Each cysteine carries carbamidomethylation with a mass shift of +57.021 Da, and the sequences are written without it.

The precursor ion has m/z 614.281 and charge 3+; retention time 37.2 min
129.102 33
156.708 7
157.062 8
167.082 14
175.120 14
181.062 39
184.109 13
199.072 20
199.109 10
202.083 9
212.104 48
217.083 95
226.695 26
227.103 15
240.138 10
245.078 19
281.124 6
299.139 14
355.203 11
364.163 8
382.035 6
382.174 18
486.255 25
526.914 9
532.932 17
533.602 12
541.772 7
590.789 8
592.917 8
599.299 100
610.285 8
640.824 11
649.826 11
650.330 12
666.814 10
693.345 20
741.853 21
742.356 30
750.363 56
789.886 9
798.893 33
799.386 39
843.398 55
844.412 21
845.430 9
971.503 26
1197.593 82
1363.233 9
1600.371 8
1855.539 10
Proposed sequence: DEPNSTPEKTEQFYR (confidence 99%)
Modifications: none; Calculated monoisotopic mass: 1839.8275 Da; Matched intensity: 69%; Backbone bonds with an ion: 9 of 14; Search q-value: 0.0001; Protein's organism: Homo sapiens
Matched peaks:
y1+: 175.120
internal-PN-CO: 184.109
internal-TP: 199.109
internal-NS: 202.083
internal-PN: 212.104
a2+: 217.083
internal-EP: 227.103
b2+: 245.078
internal-PNS-H2O: 281.124
internal-PNS: 299.139
y7++: 486.255
y13+++: 532.932
y8-H2O++: 541.772
y9-NH3++: 590.789
y9++: 599.299
y10-H2O++: 640.824
y10++: 649.826
y10++ isotope: 650.330
y11++: 693.345
y12-NH3++: 741.853
y5+: 742.356
y12++: 750.363
y13-H2O++: 789.886
y13++: 798.893
y6+: 843.398
y7+: 971.503
y9+: 1197.593

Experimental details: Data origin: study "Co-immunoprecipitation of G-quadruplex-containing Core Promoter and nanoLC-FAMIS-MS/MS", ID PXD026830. Sample origin: Homo sapiens. Conditions of this sample: strain: HEK293T; material: nuclear extract; extract: pull-down with biotinylated G4-containing core promoter DNA; treatment: vehicle (DMSO). Cleavage enzyme: trypsin. Acquired on Orbitrap Exploris 480 with HCD.